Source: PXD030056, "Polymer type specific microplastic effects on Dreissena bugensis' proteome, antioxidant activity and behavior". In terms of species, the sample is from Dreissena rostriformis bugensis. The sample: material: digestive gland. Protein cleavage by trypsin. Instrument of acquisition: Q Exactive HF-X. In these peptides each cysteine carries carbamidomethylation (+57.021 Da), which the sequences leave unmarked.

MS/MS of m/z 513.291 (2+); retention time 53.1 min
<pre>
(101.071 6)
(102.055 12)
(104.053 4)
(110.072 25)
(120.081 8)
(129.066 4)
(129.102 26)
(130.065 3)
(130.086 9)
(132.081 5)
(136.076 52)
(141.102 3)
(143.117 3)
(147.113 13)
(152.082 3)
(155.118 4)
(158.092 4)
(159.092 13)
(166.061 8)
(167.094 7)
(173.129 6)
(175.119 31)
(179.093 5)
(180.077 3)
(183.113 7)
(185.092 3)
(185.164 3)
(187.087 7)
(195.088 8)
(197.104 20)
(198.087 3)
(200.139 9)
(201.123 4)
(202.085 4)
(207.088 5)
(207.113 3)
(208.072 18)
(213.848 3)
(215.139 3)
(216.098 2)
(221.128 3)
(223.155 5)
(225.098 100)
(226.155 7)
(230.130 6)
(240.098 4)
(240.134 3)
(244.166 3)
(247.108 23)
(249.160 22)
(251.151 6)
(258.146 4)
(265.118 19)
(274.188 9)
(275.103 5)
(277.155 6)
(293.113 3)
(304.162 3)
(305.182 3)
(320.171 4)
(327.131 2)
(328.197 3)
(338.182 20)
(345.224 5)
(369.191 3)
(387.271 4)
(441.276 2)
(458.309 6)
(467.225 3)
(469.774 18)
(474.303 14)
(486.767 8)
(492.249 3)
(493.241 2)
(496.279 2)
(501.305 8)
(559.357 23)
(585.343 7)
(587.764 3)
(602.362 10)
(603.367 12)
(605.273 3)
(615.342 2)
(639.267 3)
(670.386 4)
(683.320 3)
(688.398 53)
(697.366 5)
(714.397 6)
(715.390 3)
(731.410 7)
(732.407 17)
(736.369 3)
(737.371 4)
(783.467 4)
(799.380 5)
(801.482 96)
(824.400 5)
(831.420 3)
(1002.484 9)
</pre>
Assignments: 102.06: imm E; 110.07: imm H; 158.09: y_1-17; 175.12: y_1; 197.10: a_2; 207.09: b_2-18; 215.14: int(TL); 223.16: int(HL-28); 225.10: b_2; 251.15: int(HL); 320.17: b_3-18; 328.20: y_3-17; 338.18: b_3; 345.22: y_3; 458.31: y_4; 467.23: b_4; 469.77: y_8^2; 559.36: y_5; 670.39: y_6-18; 688.40: y_6; 783.47: y_7-18; 801.48: y_7
First choice: SHLETLGIR (confident, 99%)
Elemental formula: C44H76N14O14
Bond coverage: 7 of 8
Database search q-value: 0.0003
Protein: Glucose-methanol-choline oxidoreductase N-terminal domain-containing protein (DPMN_140382, A0A9D4GAC5)
Residues: 308-316
Residues whose order the peaks leave open: G7-I8
Further peaks fit a co-eluting peptide: LYAWGNSENPKEK/3 at m/z 512.59, with 147.11: y_1; 277.16: b_2; 501.31: y_4; 615.34: y_5; 831.42: y_7; 1002.48: y_9